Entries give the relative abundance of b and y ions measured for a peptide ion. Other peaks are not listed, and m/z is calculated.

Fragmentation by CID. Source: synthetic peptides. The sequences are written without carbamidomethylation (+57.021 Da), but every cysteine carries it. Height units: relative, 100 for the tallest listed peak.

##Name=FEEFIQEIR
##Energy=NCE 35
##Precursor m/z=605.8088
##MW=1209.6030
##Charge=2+
peak,Peak m/z,intensity (%),Ion
1,934.499,100,y7
2,545.304,91,y4
3,805.457,61,y6
4,277.118,60,b2
5,658.388,56,y5
6,417.246,34,y3
7,406.161,33,b3
8,666.313,27,b5
9,553.229,26,b4
10,288.203,22,y2
11,1036.499,13,b8
12,794.372,13,b6
13,923.415,10,b7
14,175.119,5,y1
15,467.753,4,y7²⁺
16,1063.542,3,y8
17,532.275,3,y8²⁺
18,329.698,2,y5²⁺
19,403.232,1,y6²⁺
20,273.156,1,y4²⁺

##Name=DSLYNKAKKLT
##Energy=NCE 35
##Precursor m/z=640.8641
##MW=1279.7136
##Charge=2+
peak,Peak m/z,intensity (%),Ion
1,581.335,100,b10²⁺
2,524.793,23,b9²⁺
3,583.351,21,y10²⁺
4,920.484,10,b8
5,802.515,7,y7
6,792.389,6,b7
7,483.293,6,y8²⁺
8,965.578,6,y8
9,361.179,5,b6²⁺
10,361.245,5,y3
11,1048.579,5,b9
12,560.377,4,y5
13,539.835,4,y9²⁺
14,688.472,3,y6
15,489.340,3,y4
16,316.150,3,b3
17,721.352,2,b6
18,593.257,2,b5
19,233.150,1,y2
20,479.214,1,b4
21,460.745,1,b8²⁺
22,203.066,1,b2
23,1078.662,1,y9
24,401.761,1,y7²⁺
25,1161.663,1,b10
26,396.698,1,b7²⁺
27,1165.694,1,y10

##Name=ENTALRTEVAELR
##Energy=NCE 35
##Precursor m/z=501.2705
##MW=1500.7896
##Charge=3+
peak,Peak m/z,intensity (%),Ion
1,487.275,100,y8²⁺
2,488.283,95,y4
3,587.351,81,y5
4,543.817,68,y9²⁺
5,417.246,33,y3
6,579.336,31,y10²⁺
7,629.859,27,y11²⁺
8,294.179,26,y5²⁺
9,458.230,25,b8²⁺
10,288.203,17,y2
11,244.093,16,b2
12,244.645,16,y4²⁺
13,416.178,16,b4
14,409.224,11,y7²⁺
15,817.441,10,y7
16,175.119,9,y1
17,716.394,8,y6
18,607.804,5,b11²⁺
19,343.185,5,b6²⁺
20,686.881,5,y12²⁺
21,358.701,5,y6²⁺
22,209.126,4,y3²⁺
23,685.363,4,b6
24,345.140,3,b3
25,915.453,2,b8
26,529.262,2,b5
27,786.410,2,b7
28,1014.521,1,b9
29,1085.559,1,b10
30,507.764,1,b9²⁺
31,973.543,1,y8

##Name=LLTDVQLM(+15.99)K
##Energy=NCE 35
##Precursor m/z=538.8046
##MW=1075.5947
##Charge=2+
peak,Peak m/z,intensity (%),Ion
1,850.434,100,y7
2,227.175,22,b2
3,425.721,20,y7²⁺
4,749.386,14,y6
5,634.359,10,y5
6,407.232,7,y3
7,482.263,7,y8²⁺
8,930.496,6,b8
9,328.223,6,b3
10,670.377,4,b6
11,294.148,4,y2
12,443.250,4,b4
13,783.461,3,b7
14,542.318,3,b5
15,963.518,2,y8
16,375.197,1,y6²⁺
17,317.683,1,y5²⁺
18,535.291,1,y4
19,268.149,1,y4²⁺

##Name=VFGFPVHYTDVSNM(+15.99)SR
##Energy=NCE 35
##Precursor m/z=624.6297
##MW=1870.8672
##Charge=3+
peak,Peak m/z,intensity (%),Ion
1,813.372,100,y14²⁺
2,711.328,32,y12²⁺
3,886.907,11,y15²⁺
4,247.144,8,b2
5,824.357,7,y7
6,610.261,6,y5
7,784.862,5,y13²⁺
8,451.234,4,b4
9,304.166,3,b3
10,582.280,3,b10²⁺
11,805.869,2,b14²⁺
12,523.229,2,y4
13,613.267,2,y10²⁺
14,709.330,1,y6
15,675.330,1,b12²⁺
16,305.634,1,y5²⁺
17,925.404,1,y8
18,355.169,1,y6²⁺
19,1163.552,1,b10
20,262.118,1,y4²⁺
21,262.151,1,y2
22,409.186,1,y3
23,1088.468,1,y9
24,544.737,1,y9²⁺
25,849.385,1,b15²⁺
26,662.801,1,y11²⁺
27,732.351,1,b13²⁺
28,474.242,1,b8²⁺
29,647.355,1,b6
30,548.287,1,b5
31,1225.527,1,y10
32,1048.525,1,b9
33,1262.620,1,b11
34,392.711,1,b7²⁺
35,412.682,1,y7²⁺
36,205.097,1,y3²⁺
37,463.206,1,y8²⁺
38,947.477,1,b8
39,631.814,1,b11²⁺
40,1349.652,1,b12

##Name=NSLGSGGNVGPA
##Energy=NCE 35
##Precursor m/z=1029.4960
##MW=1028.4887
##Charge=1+
peak,Peak m/z,intensity (%),Ion
1,786.374,100,b9
2,715.337,33,y9
3,843.396,30,b10
4,828.421,19,y10
5,687.306,11,b8
6,915.453,10,y11
7,658.315,6,y8
8,514.262,6,y6
9,940.448,3,b11
10,573.263,3,b7
11,459.220,2,b5
12,457.241,2,y5
13,571.283,1,y7
14,315.166,1,b3
15,343.198,1,y4

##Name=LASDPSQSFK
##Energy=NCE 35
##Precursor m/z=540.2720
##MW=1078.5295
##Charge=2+
peak,Peak m/z,intensity (%),Ion
1,693.357,100,y6
2,387.187,39,b4
3,895.416,30,y8
4,448.211,17,y8²⁺
5,185.128,10,b2
6,808.384,6,y7
7,509.272,6,y4
8,347.182,6,y6²⁺
9,381.213,5,y3
10,483.730,4,y9²⁺
11,966.453,3,y9
12,272.160,2,b3
13,699.331,2,b7
14,596.304,2,y5
15,933.431,2,b9
16,484.240,2,b5
17,571.272,1,b6
18,294.181,1,y2
19,404.695,1,y7²⁺
20,786.363,1,b8

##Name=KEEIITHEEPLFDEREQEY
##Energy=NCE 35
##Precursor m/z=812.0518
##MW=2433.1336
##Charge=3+
peak,Peak m/z,intensity (%),Ion
1,1127.037,100,b18²⁺
2,1062.516,94,b17²⁺
3,663.304,87,y10²⁺
4,1325.601,82,y10
5,968.396,78,y7
6,555.277,76,b9²⁺
7,1109.547,73,b9
8,1115.464,71,y8
9,853.369,68,y6
10,1089.005,51,y17²⁺
11,733.880,48,b12²⁺
12,660.346,41,b11²⁺
13,998.487,38,b16²⁺
14,791.393,36,b13²⁺
15,792.347,36,y12²⁺
16,860.876,24,y13²⁺
17,490.756,23,b8²⁺
18,724.326,22,y5
19,1024.484,20,y16²⁺
20,851.462,20,b7
21,603.804,19,b10²⁺
22,911.400,17,y14²⁺
23,613.356,17,b5
24,980.505,15,b8
25,933.965,14,b15²⁺
26,1454.643,13,y11
27,714.403,13,b6
28,1228.548,12,y9
29,855.915,11,b14²⁺
30,426.235,8,b7²⁺
31,614.778,6,y9²⁺
32,1583.686,6,y12
33,500.271,4,b4
34,439.182,4,y3
35,558.236,4,y8²⁺
36,568.225,3,y4
37,258.145,3,b2
38,387.187,3,b3
39,1319.684,3,b11
40,311.124,3,y2
41,727.825,2,y11²⁺
42,427.188,2,y6²⁺
43,1581.780,1,b13
44,1206.600,1,b10
45,1720.745,1,y13
46,1466.753,1,b12
47,307.181,1,b5²⁺
48,1821.793,1,y14
49,250.639,1,b4²⁺
50,1934.877,1,y15

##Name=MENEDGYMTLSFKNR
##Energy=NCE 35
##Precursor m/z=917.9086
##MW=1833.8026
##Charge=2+
peak,Peak m/z,intensity (%),Ion
1,1216.614,100,y10
2,865.489,64,y7
3,651.357,62,y5
4,996.530,62,y8
5,787.867,52,y13²⁺
6,764.441,38,y6
7,1331.641,30,y11
8,564.325,21,y4
9,619.203,20,b5
10,608.811,15,y10²⁺
11,1159.593,15,y9
12,852.388,11,y14²⁺
13,417.257,10,y3
14,666.324,7,y11²⁺
15,839.288,6,b7
16,289.162,6,y2
17,504.176,5,b4
18,375.133,5,b3
19,1460.684,5,y12
20,1574.727,4,y13
21,970.328,4,b8
22,1184.460,4,b10
23,1071.376,4,b9
24,730.846,4,y12²⁺
25,1660.698,3,b14
26,1271.492,2,b11
27,676.224,1,b6
28,1546.655,1,b13
29,498.768,1,y8²⁺
30,433.248,1,y7²⁺
31,580.300,1,y9²⁺
32,830.853,1,b14²⁺
33,1418.560,1,b12
34,261.090,1,b2
35,1703.769,1,y14

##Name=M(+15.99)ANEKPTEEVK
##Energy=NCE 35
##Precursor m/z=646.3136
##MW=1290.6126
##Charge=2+
peak,Peak m/z,intensity (%),Ion
1,702.367,100,y6
2,1046.446,65,b9
3,830.462,46,y7
4,462.165,41,b4
5,246.181,40,y2
6,605.314,38,y5
7,1145.514,30,b10
8,573.261,28,b10²⁺
9,537.277,21,y9²⁺
10,959.504,21,y8
11,523.727,16,b9²⁺
12,590.260,15,b5
13,1073.547,14,y9
14,375.224,13,y3
15,917.403,12,b8
16,219.080,11,b2
17,572.796,10,y10²⁺
18,333.123,9,b3
19,504.266,7,y4
20,459.205,6,b8²⁺
21,1144.584,4,y10
22,480.256,3,y8²⁺
23,415.735,2,y7²⁺
24,687.313,2,b6
25,344.160,2,b6²⁺

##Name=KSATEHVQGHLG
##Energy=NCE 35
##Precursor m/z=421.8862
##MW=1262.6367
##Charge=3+
peak,Peak m/z,intensity (%),Ion
1,568.278,100,y11²⁺
2,538.268,30,b10²⁺
3,524.762,25,y10²⁺
4,511.262,13,y5
5,377.198,11,b7²⁺
6,305.669,10,y6²⁺
7,383.204,8,y4
8,489.244,8,y9²⁺
9,327.664,8,b6²⁺
10,374.198,7,y7²⁺
11,189.123,7,y2
12,517.262,7,b5
13,610.331,6,y6
14,469.738,6,b9²⁺
15,654.321,4,b6
16,441.227,4,b8²⁺
17,326.182,3,y3
18,388.219,3,b4
19,287.171,2,b3
20,747.390,1,y7
21,753.389,1,b7
22,259.134,1,b5²⁺
23,256.135,1,y5²⁺
24,216.134,1,b2
25,876.432,1,y8
26,938.469,1,b9
27,977.480,1,y9

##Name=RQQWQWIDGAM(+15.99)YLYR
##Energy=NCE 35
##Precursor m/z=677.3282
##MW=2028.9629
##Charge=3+
peak,Peak m/z,intensity (%),Ion
1,846.901,100,b13²⁺
2,1004.451,48,y8
3,338.182,43,y2
4,513.767,31,b7²⁺
5,457.225,22,b6²⁺
6,790.359,20,b12²⁺
7,635.310,19,b10²⁺
8,913.443,19,b6
9,708.828,19,b11²⁺
10,502.729,18,y8²⁺
11,889.424,18,y7
12,614.330,17,y4
13,727.363,16,b5
14,761.365,16,y5
15,571.281,14,b8²⁺
16,599.305,13,b4
17,599.791,13,b9²⁺
18,652.311,13,y10²⁺
19,928.433,12,b14²⁺
20,1026.527,9,b7
21,451.266,8,y3
22,832.402,8,y6
23,1117.535,7,y9
24,559.271,7,y9²⁺
25,445.215,6,y7²⁺
26,1141.554,6,b8
27,413.226,6,b3
28,364.185,4,b5²⁺
29,1303.614,3,y10
30,809.380,3,y12²⁺
31,716.340,3,y11²⁺
32,1198.575,3,b9
33,381.186,2,y5²⁺
34,416.705,2,y6²⁺
35,285.167,2,b2
36,300.156,2,b4²⁺
37,226.137,1,y3²⁺
38,937.438,1,y14²⁺
39,1269.612,1,b10
40,873.409,1,y13²⁺

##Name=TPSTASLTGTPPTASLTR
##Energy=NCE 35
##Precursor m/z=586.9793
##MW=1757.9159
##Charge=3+
peak,Peak m/z,intensity (%),Ion
1,745.420,100,y7
2,547.320,28,y5
3,421.740,28,y8²⁺
4,476.283,10,y4
5,373.214,7,y7²⁺
6,648.367,7,y6
7,199.108,5,b2
8,917.457,5,b10
9,842.473,5,y8
10,658.341,5,b7
11,759.388,4,b8
12,545.257,4,b6
13,458.225,4,b5
14,551.299,3,y11²⁺
15,472.264,3,y9²⁺
16,500.775,2,y10²⁺
17,387.187,2,b4
18,816.410,2,b9
19,389.251,2,y3
20,286.140,1,b3
21,276.167,1,y2
22,175.119,1,y1
23,780.915,1,y16²⁺
24,1000.542,1,y10
25,737.399,1,y15²⁺
26,195.129,1,y3²⁺
27,651.357,1,y13²⁺
28,829.441,1,y17²⁺
29,943.521,1,y9
30,274.164,1,y5²⁺
31,1014.510,1,b11
32,1212.611,1,b13